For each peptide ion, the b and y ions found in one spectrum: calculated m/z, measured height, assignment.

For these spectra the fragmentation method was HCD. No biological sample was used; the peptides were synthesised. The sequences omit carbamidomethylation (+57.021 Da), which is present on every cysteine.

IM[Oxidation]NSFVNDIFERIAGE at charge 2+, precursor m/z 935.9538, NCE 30
205.082 Th, 70 <y2>
261.127 Th, 529 <b2>
375.170 Th, 250 <b3>
462.202 Th, 270 <b4>
545.304 Th, 270 <y5>
609.270 Th, 120 <b5>
674.347 Th, 190 <y6>
708.339 Th, 60 <b6>
741.856 Th, 100 <b12(2+)>
821.415 Th, 490 <y7>
934.499 Th, 300 <y8>
1049.526 Th, 290 <y9>
1163.569 Th, 999 <y10>
1262.638 Th, 729 <y11>
1409.706 Th, 370 <y12>
1496.738 Th, 160 <y13>
1610.781 Th, 450 <y14>

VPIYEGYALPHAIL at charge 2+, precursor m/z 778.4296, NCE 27
197.128 Th, 380 <b2>
245.186 Th, 20 <y2>
310.213 Th, 210 <b3>
453.282 Th, 60 <y4>
473.276 Th, 130 <b4>
550.335 Th, 639 <y5>
602.318 Th, 180 <b5>
620.822 Th, 619 <b11(2+)>
623.827 Th, 20 <y11(2+)>
656.340 Th, 999 <b12(2+)>
659.340 Th, 50 <b6>
680.369 Th, 20 <y12(2+)>
712.882 Th, 490 <b13(2+)>
728.895 Th, 490 <y13(2+)>
734.456 Th, 100 <y7>
822.403 Th, 50 <b7>
893.440 Th, 140 <b8>
897.519 Th, 60 <y8>
954.541 Th, 240 <y9>
1006.524 Th, 190 <b9>
1083.583 Th, 190 <y10>
1103.577 Th, 20 <b10>
1240.636 Th, 20 <b11>
1246.647 Th, 340 <y11>
1311.673 Th, 10 <b12>
1359.731 Th, 130 <y12>
1456.783 Th, 30 <y13>

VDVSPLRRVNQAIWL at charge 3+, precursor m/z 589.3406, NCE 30
132.102 Th, 230 <y1>
215.103 Th, 50 <b2>
318.181 Th, 200 <y2>
632.860 Th, 50 <b11(2+)>
668.378 Th, 340 <b12(2+)>
683.409 Th, 30 <y11(2+)>
724.920 Th, 999 <b13(2+)>
726.925 Th, 60 <y12(2+)>
776.460 Th, 130 <y13(2+)>
817.960 Th, 400 <b14(2+)>
833.973 Th, 110 <y14(2+)>

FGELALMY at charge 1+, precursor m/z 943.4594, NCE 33
182.081 Th, 40 <y1>
205.097 Th, 260 <b2>
313.122 Th, 210 <y2>
334.140 Th, 999 <b3>
426.206 Th, 30 <y3>
447.224 Th, 410 <b4>
518.261 Th, 809 <b5>
631.345 Th, 220 <b6>
762.385 Th, 50 <b7>

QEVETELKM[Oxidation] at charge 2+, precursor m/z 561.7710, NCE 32
166.053 Th, 589 <y1>
258.108 Th, 460 <b2>
294.148 Th, 999 <y2>
357.177 Th, 220 <b3>
407.232 Th, 619 <y3>
536.275 Th, 290 <y4>
637.323 Th, 879 <y5>
716.310 Th, 70 <b6>
766.365 Th, 679 <y6>
865.434 Th, 420 <y7>

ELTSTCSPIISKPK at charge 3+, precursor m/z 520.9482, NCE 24
147.113 Th, 10 <y1>
243.134 Th, 110 <b2>
244.166 Th, 70 <y2>
286.692 Th, 60 <y5(2+)>
344.182 Th, 10 <b3>
372.261 Th, 20 <y3>
391.760 Th, 180 <y7(2+)>
435.276 Th, 90 <y8(2+)>
459.293 Th, 170 <y4>
515.292 Th, 380 <y9(2+)>
565.816 Th, 549 <y10(2+)>
572.377 Th, 350 <y5>
609.332 Th, 889 <y11(2+)>
659.855 Th, 999 <y12(2+)>
685.461 Th, 60 <y6>
716.397 Th, 30 <y13(2+)>
779.324 Th, 10 <b7>
782.513 Th, 210 <y7>
869.545 Th, 70 <y8>
1029.576 Th, 30 <y9>

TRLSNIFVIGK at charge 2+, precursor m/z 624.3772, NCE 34
147.113 Th, 230 <y1>
204.134 Th, 879 <y2>
258.156 Th, 20 <b2>
317.218 Th, 539 <y3>
343.203 Th, 70 <b6(2+)>
416.287 Th, 110 <y4>
416.737 Th, 130 <b7(2+)>
458.272 Th, 10 <b4>
466.272 Th, 60 <b8(2+)>
563.355 Th, 60 <y5>
572.315 Th, 170 <b5>
685.399 Th, 669 <b6>
832.468 Th, 789 <b7>
877.514 Th, 20 <y8>
931.536 Th, 999 <b8>
990.598 Th, 50 <y9>
1044.620 Th, 390 <b9>
1101.641 Th, 160 <b10>